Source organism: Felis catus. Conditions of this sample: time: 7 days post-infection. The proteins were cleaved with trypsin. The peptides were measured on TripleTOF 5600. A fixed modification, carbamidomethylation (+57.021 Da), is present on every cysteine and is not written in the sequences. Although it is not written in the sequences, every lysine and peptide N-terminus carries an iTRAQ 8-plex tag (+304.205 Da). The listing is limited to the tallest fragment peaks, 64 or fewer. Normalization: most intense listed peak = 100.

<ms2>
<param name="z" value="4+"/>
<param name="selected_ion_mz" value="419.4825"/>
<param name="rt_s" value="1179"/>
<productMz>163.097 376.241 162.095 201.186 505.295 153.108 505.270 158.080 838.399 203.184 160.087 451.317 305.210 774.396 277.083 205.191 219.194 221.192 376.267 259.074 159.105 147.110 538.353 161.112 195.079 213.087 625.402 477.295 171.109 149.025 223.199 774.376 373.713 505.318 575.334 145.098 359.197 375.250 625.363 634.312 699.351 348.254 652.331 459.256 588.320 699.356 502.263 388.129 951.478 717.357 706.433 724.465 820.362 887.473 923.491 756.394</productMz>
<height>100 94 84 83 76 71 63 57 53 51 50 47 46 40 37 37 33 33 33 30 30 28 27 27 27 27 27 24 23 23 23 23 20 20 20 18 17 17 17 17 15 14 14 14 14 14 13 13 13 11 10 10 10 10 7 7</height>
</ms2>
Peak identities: 451.32 = y1; 538.35 = y2; 505.30 = b2; 652.33 = b3; 838.40 = b5; 951.48 = b6; 706.43 = y4-H2O; 634.31 = b3-H2O; 774.40 = b5-CH4SO; 348.25 = a1; 477.30 = a2; 923.49 = a6
Leading candidate: AEM[Oxidation]EGLVSSK (prob. 99%)
PTMs: oxidation on M3
Elemental formula: C57[13C]14H123N17[15N]2O24S
Calculated monoisotopic mass: 1673.9119 Da
Precursor mass error: -6.6 ppm
Backbone bonds with an ion: 6 of 9
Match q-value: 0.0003
Protein: Myosin heavy chain 11 (MYH11, A0ABI7XLU1)
Protein positions: 1518-1527
Protein's organism: Felis catus
Neutral mass: 1673.901 Da
Residues whose order the peaks leave open: A1-E2, E4-G5, V7-S8